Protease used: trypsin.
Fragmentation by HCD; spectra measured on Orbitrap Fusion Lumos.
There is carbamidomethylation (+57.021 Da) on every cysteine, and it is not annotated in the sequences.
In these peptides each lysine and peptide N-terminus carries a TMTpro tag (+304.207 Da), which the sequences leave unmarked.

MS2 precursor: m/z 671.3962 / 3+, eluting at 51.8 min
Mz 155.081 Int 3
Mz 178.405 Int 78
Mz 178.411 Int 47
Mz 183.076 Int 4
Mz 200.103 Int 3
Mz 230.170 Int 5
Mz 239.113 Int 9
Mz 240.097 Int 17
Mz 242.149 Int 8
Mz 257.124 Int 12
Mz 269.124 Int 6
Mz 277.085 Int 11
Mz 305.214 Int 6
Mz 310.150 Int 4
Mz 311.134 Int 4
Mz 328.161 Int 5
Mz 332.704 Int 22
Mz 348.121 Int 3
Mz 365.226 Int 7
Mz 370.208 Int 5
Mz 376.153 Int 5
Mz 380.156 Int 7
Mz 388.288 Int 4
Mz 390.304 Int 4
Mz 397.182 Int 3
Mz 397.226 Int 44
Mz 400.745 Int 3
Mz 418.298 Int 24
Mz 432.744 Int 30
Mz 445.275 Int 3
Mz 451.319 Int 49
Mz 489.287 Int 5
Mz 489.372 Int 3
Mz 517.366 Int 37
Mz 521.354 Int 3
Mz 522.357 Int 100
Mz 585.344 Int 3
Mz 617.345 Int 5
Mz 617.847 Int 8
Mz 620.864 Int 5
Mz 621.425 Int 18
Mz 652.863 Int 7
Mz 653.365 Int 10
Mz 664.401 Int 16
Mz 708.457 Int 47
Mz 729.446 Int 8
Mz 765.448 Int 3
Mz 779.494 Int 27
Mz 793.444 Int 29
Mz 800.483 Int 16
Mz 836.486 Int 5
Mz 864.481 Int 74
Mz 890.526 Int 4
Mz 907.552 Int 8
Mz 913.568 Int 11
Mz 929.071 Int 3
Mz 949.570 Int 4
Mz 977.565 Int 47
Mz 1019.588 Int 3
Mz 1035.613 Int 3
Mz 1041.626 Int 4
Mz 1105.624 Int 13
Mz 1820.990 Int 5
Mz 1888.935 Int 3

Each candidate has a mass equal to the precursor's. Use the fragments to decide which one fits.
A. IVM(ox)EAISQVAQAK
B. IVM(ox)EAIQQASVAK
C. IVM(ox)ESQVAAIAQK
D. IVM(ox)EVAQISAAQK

Answer: B (IVM(ox)EAIQQASVAK).

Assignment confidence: confident
Assignments: y1 (451.32) | y2 (522.36) | y3 (621.43) | y4 (708.46) | y5 (779.49) | y6 (907.55) | y7 (1035.61) | b1 (418.30) | b2 (517.37) | b3 (664.40) | b4 (793.44) | b5 (864.48) | b6 (977.57) | b7 (1105.62) | y6-NH3 (890.53) | y6-H2O++ (445.28) | b4-CH4SO (729.45) | b5-CH4SO (800.48) | b6-CH4SO (913.57) | b7-CH4SO (1041.63) | a1 (390.30) | a2 (489.37) | a4 (765.45) | a5 (836.49) | a6 (949.57) | int(QA) (200.10) | int(IQ) (242.15) | int(QQ) (257.12) | int(M(ox)E) (277.09) | int(QQA) (328.16) | int(M(ox)EA) (348.12) | int(IQQ) (370.21) | int(VM(ox)E) (376.15) | tag ion (305.21)